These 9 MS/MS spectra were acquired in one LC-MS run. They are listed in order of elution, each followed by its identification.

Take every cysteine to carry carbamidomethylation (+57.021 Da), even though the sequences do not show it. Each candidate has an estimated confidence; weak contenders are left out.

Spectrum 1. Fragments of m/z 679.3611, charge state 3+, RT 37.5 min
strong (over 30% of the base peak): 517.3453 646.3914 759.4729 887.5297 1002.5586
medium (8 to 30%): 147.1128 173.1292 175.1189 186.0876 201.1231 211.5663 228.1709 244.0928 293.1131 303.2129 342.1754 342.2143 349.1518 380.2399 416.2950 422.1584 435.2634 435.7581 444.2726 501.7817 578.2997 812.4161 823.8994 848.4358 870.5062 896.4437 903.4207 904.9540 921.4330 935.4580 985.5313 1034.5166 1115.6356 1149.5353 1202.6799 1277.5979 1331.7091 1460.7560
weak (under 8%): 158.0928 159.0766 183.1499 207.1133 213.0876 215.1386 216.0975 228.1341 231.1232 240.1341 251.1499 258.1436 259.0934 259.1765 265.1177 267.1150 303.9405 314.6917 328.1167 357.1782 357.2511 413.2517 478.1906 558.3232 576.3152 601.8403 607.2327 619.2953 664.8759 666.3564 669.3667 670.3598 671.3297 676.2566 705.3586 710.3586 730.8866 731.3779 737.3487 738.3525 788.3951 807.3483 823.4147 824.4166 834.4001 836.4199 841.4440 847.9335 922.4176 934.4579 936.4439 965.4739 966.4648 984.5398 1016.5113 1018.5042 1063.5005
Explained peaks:
y1-NH3: 158.09
int. SL-CO: 173.13
y1: 175.12
int. NA: 186.09
int. SL: 201.12
int. TL: 215.14
int. DQ-CO: 216.10
b2: 228.17
int. DQ: 244.09
int. EE: 259.09
y4++: 259.18
int. YE-CO: 265.12
int. YE: 293.11
y2: 303.21
y5-H2O++: 314.69
b3: 342.21
int. NAY: 349.15
int. LDQ: 357.18
y6++: 380.24
b4: 413.25
y3: 416.30
int. YEE: 422.16
y7-H2O++: 435.26
y7-NH3++: 435.76
y7++: 444.27
int. NAYE: 478.19
y8++: 501.78
y4: 517.35
y9++: 558.32
b5: 576.32
y10++: 601.84
y5: 646.39
y11++: 666.36
b6: 705.36
y12++: 730.89
y6: 759.47
y13++: 812.42
b7: 834.40
y14++: 847.93
y14++ iso1: 848.44
y7-NH3: 870.51
y7: 887.53
y15-NH3++: 896.44
b8-H2O: 903.42
y15++: 904.95
b8: 921.43
y8-H2O: 984.54
y8-NH3: 985.53
y8: 1002.56
b9-H2O: 1016.51
b9: 1034.52
y9: 1115.64
b10: 1149.54
y10: 1202.68
b11: 1277.60
y11: 1331.71
y12: 1460.76
Proposed peptides:
* VKNAYEESLDQLETLKR, 99%

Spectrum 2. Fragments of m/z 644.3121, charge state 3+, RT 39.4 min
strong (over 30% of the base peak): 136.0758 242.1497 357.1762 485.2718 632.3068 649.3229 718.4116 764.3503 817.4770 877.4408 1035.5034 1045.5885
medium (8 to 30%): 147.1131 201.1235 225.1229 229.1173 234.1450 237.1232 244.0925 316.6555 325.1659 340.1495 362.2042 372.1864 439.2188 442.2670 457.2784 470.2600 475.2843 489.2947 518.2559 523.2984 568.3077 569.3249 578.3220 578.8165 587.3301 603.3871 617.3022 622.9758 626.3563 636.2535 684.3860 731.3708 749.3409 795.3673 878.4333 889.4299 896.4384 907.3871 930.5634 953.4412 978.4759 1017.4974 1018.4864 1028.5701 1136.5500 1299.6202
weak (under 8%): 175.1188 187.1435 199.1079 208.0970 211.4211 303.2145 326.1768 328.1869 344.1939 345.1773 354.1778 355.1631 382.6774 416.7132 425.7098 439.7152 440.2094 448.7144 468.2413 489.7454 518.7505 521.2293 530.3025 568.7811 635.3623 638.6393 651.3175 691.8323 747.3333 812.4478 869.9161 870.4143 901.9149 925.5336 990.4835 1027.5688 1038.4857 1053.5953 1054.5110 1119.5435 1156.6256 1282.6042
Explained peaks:
Imm-Y: 136.08
y1: 147.11
int. DI-CO: 201.12
int. DI: 229.12
int. GAD: 244.09
y2: 303.21
b6++: 316.66
y4++: 325.17
a4: 344.19
b4-H2O: 354.18
b4-NH3: 355.16
b4: 372.19
y5++: 382.68
y6++: 439.22
b8++: 448.71
a5: 457.28
b5-NH3: 468.24
b5: 485.27
y3: 489.29
y7++: 489.75
y8++: 518.26
b6-CH4SO: 568.31
y9++: 568.78
prec-CH4SO+++: 622.98
b6: 632.31
prec-NH3+++: 638.64
y4: 649.32
b7-CH4SO: 731.37
y5-NH3: 747.33
y5: 764.35
b7: 795.37
y15-CH4SO++: 869.92
y15-CH4SO++ iso1: 870.41
y6: 877.44
y15++: 901.91
b9: 953.44
y7: 978.48
b10-CH4SO: 990.48
y8-H2O: 1017.50
y8-NH3: 1018.49
y8: 1035.50
y9: 1136.55
b12: 1282.60
y10: 1299.62
Proposed peptides:
* KGADIM(ox)YTGTLDCWRK, 99%
Apparently also in the isolation window: LQDLVDKLQSK, 2+, precursor 643.87. Ions: y2 234.15, b2 242.15, b3 357.18, y3 362.20, b4 470.26, y4 475.28, y5 603.39, y6 718.41, b7 812.45, y7 817.48, b8 925.53, y8 930.56, y9 1045.59, b9 1053.60

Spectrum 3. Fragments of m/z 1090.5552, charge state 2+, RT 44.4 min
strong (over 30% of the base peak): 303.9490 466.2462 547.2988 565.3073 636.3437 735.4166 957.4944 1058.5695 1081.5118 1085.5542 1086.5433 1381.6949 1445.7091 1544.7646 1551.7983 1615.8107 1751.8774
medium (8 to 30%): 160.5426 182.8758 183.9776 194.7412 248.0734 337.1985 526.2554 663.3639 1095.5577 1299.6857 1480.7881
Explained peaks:
b5: 466.25
b6-H2O: 547.30
b6: 565.31
b7: 636.34
b8: 735.42
y10: 957.49
y12: 1085.55
b11: 1095.56
y15-CH4SO: 1381.69
y15: 1445.71
y16: 1544.76
y17-CH4SO: 1551.80
y17: 1615.81
Proposed peptides:
* GGLHTVAVM(ox)NVGAPAAGMNAAVR, 90%

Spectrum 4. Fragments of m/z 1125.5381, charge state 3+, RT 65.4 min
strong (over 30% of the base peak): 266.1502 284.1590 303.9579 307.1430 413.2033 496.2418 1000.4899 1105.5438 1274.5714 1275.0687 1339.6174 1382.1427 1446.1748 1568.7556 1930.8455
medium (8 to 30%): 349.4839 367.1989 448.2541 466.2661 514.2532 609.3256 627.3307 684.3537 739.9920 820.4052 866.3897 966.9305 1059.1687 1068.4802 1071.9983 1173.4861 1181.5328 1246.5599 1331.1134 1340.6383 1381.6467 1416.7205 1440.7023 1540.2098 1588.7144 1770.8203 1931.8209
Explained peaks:
int. PSV-H2O: 266.15
int. PSV: 284.16
y2: 307.14
b4-H2O: 367.20
int. PSVE: 413.20
b5-H2O: 466.27
int. PSVETL: 627.33
y7: 866.39
y9: 1068.48
y19++: 1072.00
y23++: 1274.57
y23++ iso1: 1275.07
y24++: 1331.11
y12: 1339.62
y25++: 1381.65
y25++ iso1: 1382.14
y13: 1440.70
y26++: 1446.17
y14: 1568.76
y16: 1770.82
y17: 1930.85
Proposed peptides:
* SLPSVETLGCTSVICSDKTGTLTTNQMSVCK, 90%

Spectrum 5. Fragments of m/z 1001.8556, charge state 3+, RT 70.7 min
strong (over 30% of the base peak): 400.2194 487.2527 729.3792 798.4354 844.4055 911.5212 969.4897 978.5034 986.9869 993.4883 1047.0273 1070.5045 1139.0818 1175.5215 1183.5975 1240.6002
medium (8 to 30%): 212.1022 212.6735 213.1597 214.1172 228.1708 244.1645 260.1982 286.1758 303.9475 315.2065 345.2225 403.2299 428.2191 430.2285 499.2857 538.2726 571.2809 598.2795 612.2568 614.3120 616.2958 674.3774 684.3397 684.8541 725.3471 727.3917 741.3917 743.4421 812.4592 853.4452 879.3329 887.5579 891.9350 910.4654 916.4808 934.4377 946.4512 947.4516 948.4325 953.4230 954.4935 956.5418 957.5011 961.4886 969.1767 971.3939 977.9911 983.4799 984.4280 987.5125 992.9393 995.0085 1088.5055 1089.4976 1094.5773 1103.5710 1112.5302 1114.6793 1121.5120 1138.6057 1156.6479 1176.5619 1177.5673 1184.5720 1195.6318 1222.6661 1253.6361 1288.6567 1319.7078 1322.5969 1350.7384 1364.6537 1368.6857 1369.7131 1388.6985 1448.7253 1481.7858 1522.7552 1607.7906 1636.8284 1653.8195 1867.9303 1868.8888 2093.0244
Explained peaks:
int. PN: 212.10
int. NV: 214.12
b2: 228.17
b4: 400.22
y4: 430.23
y5: 487.25
b5: 499.29
y6-H2O: 598.28
b6: 614.31
y6: 616.30
y13++: 684.85
b7: 727.39
y7: 729.38
y14++: 741.39
b8: 798.44
y8: 844.41
y17++: 891.94
b9: 911.52
y9: 957.50
y20++: 1047.03
y21-H2O++: 1094.58
y21++: 1103.57
y22++: 1139.08
y11: 1183.60
y23++: 1195.63
y12: 1240.60
b13: 1350.74
y13: 1368.69
y27++: 1388.70
y14: 1481.79
b15: 1522.76
y16-NH3: 1636.83
y16: 1653.82
y20: 2093.02
Proposed peptides:
* VKGDVDLALPNVEGDLKGPEIDIEGPEGK, 99%

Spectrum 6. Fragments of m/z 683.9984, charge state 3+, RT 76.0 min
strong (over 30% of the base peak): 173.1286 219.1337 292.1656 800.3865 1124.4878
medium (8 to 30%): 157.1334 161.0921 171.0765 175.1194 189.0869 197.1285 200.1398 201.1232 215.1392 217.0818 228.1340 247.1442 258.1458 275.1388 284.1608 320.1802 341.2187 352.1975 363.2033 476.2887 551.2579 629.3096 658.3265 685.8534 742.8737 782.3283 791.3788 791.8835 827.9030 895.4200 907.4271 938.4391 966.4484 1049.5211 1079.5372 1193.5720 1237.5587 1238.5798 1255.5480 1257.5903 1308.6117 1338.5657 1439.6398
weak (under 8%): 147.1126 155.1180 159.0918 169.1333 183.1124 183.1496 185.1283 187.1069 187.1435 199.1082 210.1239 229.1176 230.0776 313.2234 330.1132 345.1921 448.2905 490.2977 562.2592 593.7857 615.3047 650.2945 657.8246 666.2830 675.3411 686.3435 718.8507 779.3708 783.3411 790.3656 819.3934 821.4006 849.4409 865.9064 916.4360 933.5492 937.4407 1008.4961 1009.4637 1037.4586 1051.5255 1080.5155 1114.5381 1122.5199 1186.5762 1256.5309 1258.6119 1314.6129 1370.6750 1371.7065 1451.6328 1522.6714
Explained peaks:
y2-H2O: 201.12
y2: 219.13
b2-NH3: 275.14
b2: 292.17
int. KAI: 313.22
y3: 320.18
b3-H2O: 345.19
b3: 363.20
a4: 448.29
b4: 476.29
b10++: 593.79
y11++: 615.30
b11++: 629.31
b6-NH3: 675.34
b12++: 685.85
b13++: 742.87
b14-H2O++: 791.38
b14-NH3++: 791.88
b14++: 800.39
b7: 821.40
b15++: 865.91
b16-H2O++: 907.43
b16++: 916.44
b9: 1049.52
b10: 1186.58
b11: 1257.59
b12: 1370.68
Proposed peptides:
* YKAISEELDHALNDMTSI, 99%

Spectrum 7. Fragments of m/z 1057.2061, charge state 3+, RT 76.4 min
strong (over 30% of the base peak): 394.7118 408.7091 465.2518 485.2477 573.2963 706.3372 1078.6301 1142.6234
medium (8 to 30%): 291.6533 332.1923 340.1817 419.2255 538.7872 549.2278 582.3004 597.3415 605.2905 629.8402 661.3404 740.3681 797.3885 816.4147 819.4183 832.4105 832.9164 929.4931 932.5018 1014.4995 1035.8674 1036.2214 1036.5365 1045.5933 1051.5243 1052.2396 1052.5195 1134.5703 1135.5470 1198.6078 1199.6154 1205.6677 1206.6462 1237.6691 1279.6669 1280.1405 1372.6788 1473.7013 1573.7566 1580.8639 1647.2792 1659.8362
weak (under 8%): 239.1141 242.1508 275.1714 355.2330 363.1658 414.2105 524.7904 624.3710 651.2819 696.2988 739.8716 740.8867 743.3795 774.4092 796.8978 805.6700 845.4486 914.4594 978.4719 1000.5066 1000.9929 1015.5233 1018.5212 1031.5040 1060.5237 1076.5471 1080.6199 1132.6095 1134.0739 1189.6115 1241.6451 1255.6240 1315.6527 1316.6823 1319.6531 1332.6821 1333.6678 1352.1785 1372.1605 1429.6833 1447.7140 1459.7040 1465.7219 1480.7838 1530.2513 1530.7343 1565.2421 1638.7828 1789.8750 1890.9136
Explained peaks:
b3: 363.17
b5: 549.23
y5: 661.34
b6: 696.30
y13-NH3++: 739.87
y13-NH3++ iso1: 740.37
y6: 774.41
y14-NH3++: 796.90
y7: 845.45
b18++: 1014.50
prec-CH4SO+++: 1035.87
prec-NH3+++: 1051.52
y10-CH4SO: 1078.63
b10: 1135.55
y10: 1142.62
b22-H2O++: 1189.61
b22++: 1198.61
y22++: 1237.67
y11: 1279.67
b12: 1319.65
b13-H2O: 1429.68
b13: 1447.71
b16: 1789.88
b17: 1890.91
Proposed peptides:
* TNFDAFPDKVAIQLNDTHPSLAIPELM(ox)R, 90%

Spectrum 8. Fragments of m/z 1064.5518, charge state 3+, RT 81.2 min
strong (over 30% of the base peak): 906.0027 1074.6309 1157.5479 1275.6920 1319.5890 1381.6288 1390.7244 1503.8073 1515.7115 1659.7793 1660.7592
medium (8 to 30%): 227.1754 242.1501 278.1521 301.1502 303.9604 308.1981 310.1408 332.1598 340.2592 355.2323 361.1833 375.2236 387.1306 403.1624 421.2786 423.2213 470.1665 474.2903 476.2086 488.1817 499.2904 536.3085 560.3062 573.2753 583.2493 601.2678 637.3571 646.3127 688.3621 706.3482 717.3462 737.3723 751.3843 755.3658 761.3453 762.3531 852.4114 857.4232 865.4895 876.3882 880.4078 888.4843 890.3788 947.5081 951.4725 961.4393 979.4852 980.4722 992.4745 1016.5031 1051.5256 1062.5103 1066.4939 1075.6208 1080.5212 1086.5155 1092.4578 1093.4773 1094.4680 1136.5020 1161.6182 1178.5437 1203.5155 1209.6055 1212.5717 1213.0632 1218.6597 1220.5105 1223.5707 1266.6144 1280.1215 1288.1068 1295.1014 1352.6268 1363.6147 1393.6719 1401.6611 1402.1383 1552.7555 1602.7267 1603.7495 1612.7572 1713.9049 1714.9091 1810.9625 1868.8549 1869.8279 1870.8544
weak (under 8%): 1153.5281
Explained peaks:
int. PPI: 308.20
int. DPP: 310.14
y3: 375.22
int. TWD: 403.16
int. PPII: 421.28
int. DPPI: 423.22
y4: 474.29
int. PPIID: 536.31
y5: 637.36
b6: 646.31
b7: 717.35
y6: 751.38
a8: 852.41
b8: 880.41
y17++: 906.00
b9: 979.49
b10-H2O: 1062.51
y9: 1074.63
b10: 1080.52
y11: 1218.66
b11: 1266.61
y12: 1275.69
b12-H2O: 1363.61
b12: 1381.63
y13: 1390.72
y14: 1503.81
y17: 1810.96
Proposed peptides:
* EVSKDSAYVTWDPPIIDGGSPIINYVVEK, 90%

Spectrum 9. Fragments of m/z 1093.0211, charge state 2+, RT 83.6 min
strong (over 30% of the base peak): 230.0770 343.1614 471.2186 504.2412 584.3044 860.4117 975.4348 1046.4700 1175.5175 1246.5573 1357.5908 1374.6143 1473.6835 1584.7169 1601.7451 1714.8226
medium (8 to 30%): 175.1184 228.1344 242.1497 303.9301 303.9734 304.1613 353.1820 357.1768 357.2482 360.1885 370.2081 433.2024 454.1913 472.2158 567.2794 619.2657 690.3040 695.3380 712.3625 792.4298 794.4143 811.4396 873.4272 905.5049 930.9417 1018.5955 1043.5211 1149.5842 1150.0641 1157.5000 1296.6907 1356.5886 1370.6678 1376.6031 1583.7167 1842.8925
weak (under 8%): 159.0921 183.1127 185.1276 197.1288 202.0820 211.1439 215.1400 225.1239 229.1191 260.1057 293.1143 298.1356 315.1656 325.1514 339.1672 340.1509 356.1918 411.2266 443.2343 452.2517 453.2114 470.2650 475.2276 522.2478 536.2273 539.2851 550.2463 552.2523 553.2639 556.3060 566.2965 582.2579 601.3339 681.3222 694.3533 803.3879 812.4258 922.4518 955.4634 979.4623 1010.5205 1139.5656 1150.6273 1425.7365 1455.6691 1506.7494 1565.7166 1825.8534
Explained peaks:
y1: 175.12
int. LA: 185.13
a2: 202.08
int. QV: 228.13
int. DL: 229.12
b2: 230.08
int. LQ: 242.15
y2: 304.16
a3: 315.17
b3-H2O: 325.15
b3: 343.16
int. QVQ: 356.19
int. DLQ: 357.18
int. QLQ: 370.21
y3: 433.20
b4-H2O: 453.21
b4-NH3: 454.19
b4: 471.22
y4: 504.24
a5: 556.31
b5-H2O: 566.30
b5-NH3: 567.28
b5: 584.30
y5: 619.27
y6: 690.30
b6-H2O: 694.35
b6-NH3: 695.34
b6: 712.36
y7: 803.39
b7: 811.44
y8: 860.41
b8-NH3: 922.45
y9: 975.43
b9: 1010.52
y10: 1046.47
b10: 1139.57
y11-H2O: 1157.50
y11: 1175.52
y12: 1246.56
y13-H2O: 1356.59
y13-NH3: 1357.59
y13: 1374.61
y14-H2O: 1455.67
y14: 1473.68
y15-H2O: 1583.72
y15-NH3: 1584.72
y15: 1601.75
y16: 1714.82
y17-NH3: 1825.85
y17: 1842.89
Proposed peptides:
* NDLQLQVQAEADGLADAEER, 99%

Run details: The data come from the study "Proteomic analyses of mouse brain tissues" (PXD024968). The sample comes from Mus musculus. Tissue proteins run briefly into an SDS-PAGE gel, single band excised, trypsin digested; label-free shotgun LC-MS/MS on a Q Exactive HF; Mascot search against mouse SwissProt. Proteins were proteolysed with trypsin. For these measurements the instrument was Q Exactive HF and fragmentation was done by HCD.